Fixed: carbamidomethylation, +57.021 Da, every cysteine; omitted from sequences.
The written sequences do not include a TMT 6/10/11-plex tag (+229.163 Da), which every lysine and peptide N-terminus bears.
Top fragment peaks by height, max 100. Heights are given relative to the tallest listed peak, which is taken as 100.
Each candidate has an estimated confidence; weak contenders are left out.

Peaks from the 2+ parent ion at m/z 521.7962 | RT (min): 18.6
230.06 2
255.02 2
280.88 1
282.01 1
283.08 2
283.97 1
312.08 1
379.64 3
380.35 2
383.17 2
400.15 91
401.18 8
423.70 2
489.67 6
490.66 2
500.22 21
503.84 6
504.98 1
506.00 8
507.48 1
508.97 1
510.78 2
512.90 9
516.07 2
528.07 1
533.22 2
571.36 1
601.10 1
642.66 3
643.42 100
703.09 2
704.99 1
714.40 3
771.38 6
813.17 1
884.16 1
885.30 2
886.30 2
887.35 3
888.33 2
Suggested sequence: GLQDAGPR (90%)
Molecular formula: C41[13C]4H76N13[15N]O14
Intensity explained: 77%
Backbone bonds with an ion: 3 of 7
From protein: Neuronal pentraxin receptor (Nptxr, Q99J85)
Protein's organism: Mus musculus
Order not fixed by the main ion series: G1-D4, P7-R8
Fragment assignments: 255.02 is y2-NH3 | 400.15 is y4 | 401.18 is y4 13C | 500.22 is a3 | 512.90 is p-H2O++ | 643.42 is y6 or b4 | 714.40 is b5 | 771.38 is b6

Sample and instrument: Species in the dataset: Homo sapiens and Mus musculus. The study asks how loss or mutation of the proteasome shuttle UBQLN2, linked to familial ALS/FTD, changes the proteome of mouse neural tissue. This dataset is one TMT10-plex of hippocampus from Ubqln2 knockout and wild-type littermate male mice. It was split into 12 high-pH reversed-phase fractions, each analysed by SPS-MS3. The sample: material: hippocampus; tmt channels: Ubqln2 knockout and wild type littermates mixed; method: TMT10-plex SPS-MS3, Orbitrap Fusion; fraction: 11. Enzymatic digestion was performed using trypsin. Fragmentation type: CID. Fragment m/z values are accurate only to about 0.5.